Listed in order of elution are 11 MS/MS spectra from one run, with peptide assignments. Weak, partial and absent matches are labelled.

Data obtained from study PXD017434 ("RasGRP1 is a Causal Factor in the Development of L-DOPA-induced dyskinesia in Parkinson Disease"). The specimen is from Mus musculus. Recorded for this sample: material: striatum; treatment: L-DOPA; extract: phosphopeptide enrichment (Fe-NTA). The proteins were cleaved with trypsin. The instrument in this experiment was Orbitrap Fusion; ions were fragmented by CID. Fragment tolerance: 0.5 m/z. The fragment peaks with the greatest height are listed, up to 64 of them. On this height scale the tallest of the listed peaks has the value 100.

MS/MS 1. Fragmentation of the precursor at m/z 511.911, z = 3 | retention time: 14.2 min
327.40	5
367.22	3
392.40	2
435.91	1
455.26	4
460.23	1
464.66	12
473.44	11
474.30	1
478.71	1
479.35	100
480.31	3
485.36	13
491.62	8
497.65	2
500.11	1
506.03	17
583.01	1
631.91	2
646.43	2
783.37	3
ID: [+229.1629]-RS[+79.9663]PTHEMNPR, 80%; alternatively [+229.1629]-RSPT[+79.9663]HEMNPR, 20%
Peak annotations for the leading candidate: 479.35 precursor-H3PO4^3, 506.03 precursor-H2O^3, 491.62 y8^2, 327.40 b4-H3PO4^2, 455.26 b2-H3PO4, 783.37 y6, 392.40 y6^2

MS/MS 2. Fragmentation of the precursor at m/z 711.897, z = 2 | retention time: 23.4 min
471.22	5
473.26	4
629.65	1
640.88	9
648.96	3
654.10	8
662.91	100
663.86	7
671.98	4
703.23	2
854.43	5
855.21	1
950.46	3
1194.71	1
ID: [+229.1629]-ATS[+79.9663]PQRPK[+229.1629], 80%; alternatively [+229.1629]-AT[+79.9663]SPQRPK[+229.1629], 10%
Peak annotations for the leading candidate: 662.91 precursor-H3PO4^2, 471.22 b3-H3PO4, 854.43 y5, 473.26 y2, 950.46 b6

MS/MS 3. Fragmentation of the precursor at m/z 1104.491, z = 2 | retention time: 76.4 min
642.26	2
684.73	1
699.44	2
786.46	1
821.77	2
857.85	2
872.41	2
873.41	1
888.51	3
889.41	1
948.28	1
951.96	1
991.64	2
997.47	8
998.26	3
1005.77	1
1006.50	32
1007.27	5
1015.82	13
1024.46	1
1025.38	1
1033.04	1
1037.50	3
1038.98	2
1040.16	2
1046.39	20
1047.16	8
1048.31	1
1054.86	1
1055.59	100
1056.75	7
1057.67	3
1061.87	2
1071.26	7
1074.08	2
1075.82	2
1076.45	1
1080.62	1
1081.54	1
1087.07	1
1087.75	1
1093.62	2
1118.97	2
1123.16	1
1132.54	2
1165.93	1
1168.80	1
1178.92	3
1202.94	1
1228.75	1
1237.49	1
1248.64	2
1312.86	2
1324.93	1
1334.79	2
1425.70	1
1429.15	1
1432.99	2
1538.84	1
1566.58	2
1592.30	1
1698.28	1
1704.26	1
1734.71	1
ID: [+229.1629]-RAS[+79.9663]QSS[+79.9663]LESSSGPPC[+57.0215]IR, 20%; alternatively [+229.1629]-RAS[+79.9663]QS[+79.9663]SLESSSGPPC[+57.0215]IR, 20%; alternatively [+229.1629]-RASQS[+79.9663]S[+79.9663]LESSSGPPC[+57.0215]IR, 15%; alternatively [+229.1629]-RAS[+79.9663]QSSLES[+79.9663]SSGPPC[+57.0215]IR, 10%
Peak annotations for the leading candidate: 1055.59 precursor-H3PO4^2, 1006.50 b6, 699.44 y6, 1248.64 b8

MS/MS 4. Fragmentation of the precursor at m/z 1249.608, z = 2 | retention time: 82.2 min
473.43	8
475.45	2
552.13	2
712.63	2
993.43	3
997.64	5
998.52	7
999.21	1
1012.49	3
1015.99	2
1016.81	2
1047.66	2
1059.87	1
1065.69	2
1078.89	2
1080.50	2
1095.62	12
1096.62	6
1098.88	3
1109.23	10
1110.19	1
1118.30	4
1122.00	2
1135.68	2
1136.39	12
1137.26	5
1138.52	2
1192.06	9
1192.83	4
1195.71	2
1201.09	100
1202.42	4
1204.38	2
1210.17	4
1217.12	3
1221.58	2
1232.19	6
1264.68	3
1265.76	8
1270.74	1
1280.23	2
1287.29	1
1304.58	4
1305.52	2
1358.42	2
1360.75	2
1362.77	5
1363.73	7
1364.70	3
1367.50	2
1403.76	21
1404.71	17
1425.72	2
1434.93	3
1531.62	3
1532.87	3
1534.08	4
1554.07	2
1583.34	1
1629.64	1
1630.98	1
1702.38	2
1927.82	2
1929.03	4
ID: [+229.1629]-AETSESSGSAPAVPEASAS[+79.9663]PK[+229.1629], 70%; alternatively [+229.1629]-AETSESSGSAPAVPEAS[+79.9663]ASPK[+229.1629], 20%
Peak annotations for the leading candidate: 1201.09 precursor-H3PO4^2, 1403.76 b13, 1404.71 b13+i, 1095.62 y8, 473.43 y2, 1265.76 y10, 998.52 y7, 1362.77 y11, 997.64 y8-H3PO4, 1304.58 b12, 1264.68 y11-H3PO4, 1047.66 b9-H2O, 1065.69 b9, 1305.52 b12+i

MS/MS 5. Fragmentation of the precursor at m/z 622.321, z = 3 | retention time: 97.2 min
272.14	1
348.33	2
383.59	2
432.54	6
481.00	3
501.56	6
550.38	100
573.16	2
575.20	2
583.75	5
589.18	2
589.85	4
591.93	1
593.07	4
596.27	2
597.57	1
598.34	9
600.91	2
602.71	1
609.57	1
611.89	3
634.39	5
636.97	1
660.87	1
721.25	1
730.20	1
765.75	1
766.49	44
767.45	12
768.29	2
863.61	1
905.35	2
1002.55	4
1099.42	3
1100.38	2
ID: [+229.1629]-APSLPAPPPSGAPGS[+79.9663]PR, 90%
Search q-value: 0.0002
Peak annotations: 550.38 y11^2, 766.49 b6, 767.45 b6+i, 598.34 b4, 634.39 y13^2, 589.85 precursor-H3PO4^3, 593.07 y5, 1002.55 y10, 481.00 b8^2, 1099.42 y11, 1100.38 y11+i, 575.20 y5-H2O, 905.35 y9

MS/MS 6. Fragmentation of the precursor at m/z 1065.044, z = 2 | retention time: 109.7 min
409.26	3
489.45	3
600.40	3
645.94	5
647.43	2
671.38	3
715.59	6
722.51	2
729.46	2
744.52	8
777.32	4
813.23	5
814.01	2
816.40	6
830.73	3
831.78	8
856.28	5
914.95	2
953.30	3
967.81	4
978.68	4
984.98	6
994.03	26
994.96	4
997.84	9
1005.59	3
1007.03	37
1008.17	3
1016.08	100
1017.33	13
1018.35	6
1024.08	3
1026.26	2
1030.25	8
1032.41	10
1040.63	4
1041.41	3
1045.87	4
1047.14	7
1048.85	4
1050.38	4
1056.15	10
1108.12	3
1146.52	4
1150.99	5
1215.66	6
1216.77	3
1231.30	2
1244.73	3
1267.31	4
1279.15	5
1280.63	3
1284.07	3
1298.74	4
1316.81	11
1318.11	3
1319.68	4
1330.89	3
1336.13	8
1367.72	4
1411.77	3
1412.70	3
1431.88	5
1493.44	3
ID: [+229.1629]-STS[+79.9663]IDTGPTESPASLK[+229.1629], 75%; alternatively [+229.1629]-S[+79.9663]TSIDTGPTESPASLK[+229.1629], 15%; alternatively [+229.1629]-ST[+79.9663]SIDTGPTESPASLK[+229.1629], 10%
Peak annotations for the leading candidate: 1016.08 precursor-H3PO4^2, 1316.81 y11, 1056.15 precursor-H2O^2, 831.78 y6, 744.52 y5, 1215.66 y10, 715.59 b5-H3PO4, 816.40 b6-H3PO4, 1431.88 y12, 1367.72 b11-H2O, 1050.38 b8-H2O, 489.45 y2, 600.40 b4-H3PO4, 1216.77 y10+i, 1280.63 b10-H2O, 647.43 y4

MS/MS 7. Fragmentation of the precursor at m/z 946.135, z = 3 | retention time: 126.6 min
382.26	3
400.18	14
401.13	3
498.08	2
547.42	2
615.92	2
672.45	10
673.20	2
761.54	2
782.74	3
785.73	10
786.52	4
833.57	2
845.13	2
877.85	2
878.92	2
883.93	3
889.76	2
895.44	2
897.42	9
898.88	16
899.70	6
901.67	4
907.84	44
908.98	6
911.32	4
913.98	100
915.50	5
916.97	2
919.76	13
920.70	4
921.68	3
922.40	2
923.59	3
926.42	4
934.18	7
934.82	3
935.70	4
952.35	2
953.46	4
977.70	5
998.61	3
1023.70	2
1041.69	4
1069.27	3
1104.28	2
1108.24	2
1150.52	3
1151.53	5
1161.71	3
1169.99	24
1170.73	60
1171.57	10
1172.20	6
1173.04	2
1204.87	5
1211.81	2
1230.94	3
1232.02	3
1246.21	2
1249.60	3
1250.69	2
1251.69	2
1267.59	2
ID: [+229.1629]-TS[+79.9663]PC[+57.0215]QSPTVPEYSAPSLPIRPSR, 85%
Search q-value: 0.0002
Peak annotations: 913.98 precursor-H3PO4^3, 907.84 b14^2, 1169.99 y21^2, 898.88 b14-H2O^2, 400.18 b2-H3PO4, 672.45 y12^2, 785.73 y14^2, 934.18 y17^2, 977.70 y18^2, 1151.53 b8-NH3, 1041.69 y19^2, 953.46 b6-NH3, 401.13 b2-H3PO4+i, 1249.60 b9-H2O, 1150.52 b8-H2O, 1250.69 b9-H2O+i, 498.08 b2, 1267.59 b9, 952.35 b6-H2O

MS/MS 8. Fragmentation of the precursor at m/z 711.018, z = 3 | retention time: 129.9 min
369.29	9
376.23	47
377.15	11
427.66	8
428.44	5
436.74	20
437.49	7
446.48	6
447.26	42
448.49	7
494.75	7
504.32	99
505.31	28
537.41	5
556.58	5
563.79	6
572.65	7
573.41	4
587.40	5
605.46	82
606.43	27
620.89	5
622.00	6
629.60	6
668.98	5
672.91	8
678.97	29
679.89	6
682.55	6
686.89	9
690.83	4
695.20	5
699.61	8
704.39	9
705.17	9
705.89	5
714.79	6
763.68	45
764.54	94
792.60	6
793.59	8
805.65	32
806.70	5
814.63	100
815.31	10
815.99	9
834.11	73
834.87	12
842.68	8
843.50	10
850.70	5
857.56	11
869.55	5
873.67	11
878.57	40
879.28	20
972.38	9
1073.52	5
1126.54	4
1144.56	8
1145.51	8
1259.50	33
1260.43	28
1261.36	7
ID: [+229.1629]-MSES[+79.9663]LDTADPAVTGAK[+229.1629], 55%; alternatively [+229.1629]-MS[+79.9663]ESLDTADPAVTGAK[+229.1629], 40%
Peak annotations for the leading candidate: 814.63 b13^2, 504.32 y3, 605.46 y4, 376.23 y1, 763.68 b12^2, 447.26 y2, 878.57 b15^2, 1259.50 b9, 805.65 b13-H2O^2, 678.97 b10^2, 1260.43 b9+i, 505.31 y3+i, 606.43 y4+i, 436.74 y7^2, 377.15 y1+i, 972.38 b6, 704.39 y5, 1144.56 b8, 793.59 y14-H3PO4^2, 842.68 y14^2 or b14^2, 572.65 b8^2, 563.79 b8-H2O^2, 587.40 y4-H2O, 869.55 b15-H2O^2, 1073.52 b7, 1126.54 b8-H2O

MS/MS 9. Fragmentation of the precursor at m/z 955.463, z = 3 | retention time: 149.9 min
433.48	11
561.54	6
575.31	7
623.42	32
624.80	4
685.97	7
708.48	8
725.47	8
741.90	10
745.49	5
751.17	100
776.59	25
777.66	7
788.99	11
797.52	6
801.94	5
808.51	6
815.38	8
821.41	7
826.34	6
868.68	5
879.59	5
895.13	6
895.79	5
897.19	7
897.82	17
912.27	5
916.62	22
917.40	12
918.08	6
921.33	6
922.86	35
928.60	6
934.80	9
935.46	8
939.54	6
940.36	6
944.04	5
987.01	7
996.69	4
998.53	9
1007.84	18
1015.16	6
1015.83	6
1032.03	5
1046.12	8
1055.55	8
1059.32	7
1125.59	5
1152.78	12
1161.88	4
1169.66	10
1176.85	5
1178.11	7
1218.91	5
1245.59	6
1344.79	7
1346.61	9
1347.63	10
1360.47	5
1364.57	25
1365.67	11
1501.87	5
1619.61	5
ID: [+229.1629]-EDSPLGS[+79.9663]PGSQPGTPDEQPVFGK[+229.1629], 75%; alternatively [+229.1629]-EDS[+79.9663]PLGSPGSQPGTPDEQPVFGK[+229.1629], 10%
Peak annotations for the leading candidate: 751.17 y12^2, 922.86 precursor-H3PO4^3, 623.42 y9^2, 1364.57 b11, 776.59 y5, 916.62 b16^2, 1152.78 y20^2, 1365.67 b11+i, 433.48 y2, 1347.63 b11-NH3, 741.90 y12-H2O^2, 1346.61 y10, 998.53 y18-H3PO4^2, 815.38 y13^2, 935.46 y16^2, 777.66 y5+i, 1619.61 b14

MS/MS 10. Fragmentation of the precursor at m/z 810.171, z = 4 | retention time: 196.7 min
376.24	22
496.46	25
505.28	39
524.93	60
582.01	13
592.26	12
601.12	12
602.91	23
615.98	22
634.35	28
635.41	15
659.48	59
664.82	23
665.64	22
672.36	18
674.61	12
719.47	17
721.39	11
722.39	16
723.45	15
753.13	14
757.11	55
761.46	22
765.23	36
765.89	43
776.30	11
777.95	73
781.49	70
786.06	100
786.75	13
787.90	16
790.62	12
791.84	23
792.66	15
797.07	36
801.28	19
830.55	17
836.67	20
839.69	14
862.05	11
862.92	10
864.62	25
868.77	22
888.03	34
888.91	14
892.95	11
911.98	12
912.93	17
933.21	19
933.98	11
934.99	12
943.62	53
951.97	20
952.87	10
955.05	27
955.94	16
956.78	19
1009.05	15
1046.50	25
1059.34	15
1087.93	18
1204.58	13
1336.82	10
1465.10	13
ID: [+229.1629]-QLS[+79.9663]PES[+79.9663]LGTLQFGELSLGK[+229.1629]EEK[+229.1629], 50%; alternatively [+229.1629]-QLS[+79.9663]PESLGTLQFGELS[+79.9663]LGK[+229.1629]EEK[+229.1629], 35%
Peak annotations for the leading candidate: 786.06 precursor-H3PO4^4, 524.93 y5^2, 505.28 y2, 797.07 b12-H3PO4^2, 634.35 y3, 496.46 y4^2, 1046.50 b7-H3PO4 or b17-H3PO4^2, 376.24 y1, 635.41 y3+i, 1204.58 b9-H3PO4, 911.98 y12^2

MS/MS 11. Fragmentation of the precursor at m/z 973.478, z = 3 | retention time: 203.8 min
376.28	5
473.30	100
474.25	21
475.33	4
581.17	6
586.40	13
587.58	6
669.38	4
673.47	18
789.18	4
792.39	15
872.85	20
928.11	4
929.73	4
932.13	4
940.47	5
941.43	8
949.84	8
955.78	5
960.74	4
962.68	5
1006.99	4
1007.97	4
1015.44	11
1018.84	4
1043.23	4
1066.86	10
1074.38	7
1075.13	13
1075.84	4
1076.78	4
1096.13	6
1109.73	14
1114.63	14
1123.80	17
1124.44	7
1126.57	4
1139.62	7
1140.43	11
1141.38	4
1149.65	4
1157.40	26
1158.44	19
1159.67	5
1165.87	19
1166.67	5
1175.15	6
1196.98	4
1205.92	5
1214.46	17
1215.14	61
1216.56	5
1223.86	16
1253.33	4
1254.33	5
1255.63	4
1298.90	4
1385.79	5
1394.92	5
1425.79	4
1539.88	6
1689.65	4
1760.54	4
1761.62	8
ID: [+229.1629]-SAPS[+79.9663]S[+79.9663]APSTPLSTDAPEFLSIPK[+229.1629], 45%; alternatively [+229.1629]-S[+79.9663]APSS[+79.9663]APSTPLSTDAPEFLSIPK[+229.1629], 15%; alternatively [+229.1629]-S[+79.9663]APS[+79.9663]SAPSTPLSTDAPEFLSIPK[+229.1629], 10%; alternatively [+229.1629]-SAPS[+79.9663]SAPST[+79.9663]PLSTDAPEFLSIPK[+229.1629], 5%
Peak annotations for the leading candidate: 473.30 y2, 1157.40 b9-H2O, 474.25 y2+i, 872.85 y14^2, 1158.44 b9-H2O+i, 673.47 y4, 1123.80 b19^2, 1214.46 b21-H2O^2, 1223.86 b21^2, 792.39 b6-H3PO4, 1114.63 b19-H2O^2, 586.40 y3, 1015.44 y17^2, 1066.86 b18^2, 1074.38 b8, 587.58 y3+i, 376.28 y1